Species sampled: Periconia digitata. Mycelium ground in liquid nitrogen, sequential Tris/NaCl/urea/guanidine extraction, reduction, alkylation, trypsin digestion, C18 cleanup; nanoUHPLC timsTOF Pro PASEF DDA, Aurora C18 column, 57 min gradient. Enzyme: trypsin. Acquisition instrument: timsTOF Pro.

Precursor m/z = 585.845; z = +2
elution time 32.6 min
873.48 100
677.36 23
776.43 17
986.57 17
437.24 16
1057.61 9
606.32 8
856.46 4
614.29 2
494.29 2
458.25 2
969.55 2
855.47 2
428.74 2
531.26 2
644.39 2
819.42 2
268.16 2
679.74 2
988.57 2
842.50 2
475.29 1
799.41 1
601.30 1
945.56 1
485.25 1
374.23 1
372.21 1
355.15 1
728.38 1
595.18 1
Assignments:
mz,ion
374.23,y3 +NLK
475.29,y4 +T
606.32,y5 +M
677.36,y6 +A
776.43,y7 +V
873.48,y8 +P
437.24,y8^2+
986.57,y9 +L
1057.61,y10 +A
458.25,y4-NH3
855.47,y8-H2O
856.46,y8-NH3
428.74,y8-NH3^2+
969.55,y9-NH3
268.16,PVA internal
614.29,PVAMTN internal
Call: IALPVAMTNLK - confident, 99%
Elemental formula: C53H95N13O14S; Explained intensity: 90%; Cleavages seen: 8 of 10; Measured neutral mass: 1169.675 Da; Cleavage: one end was not made by the enzyme; Residues whose order the peaks leave open: N9-K11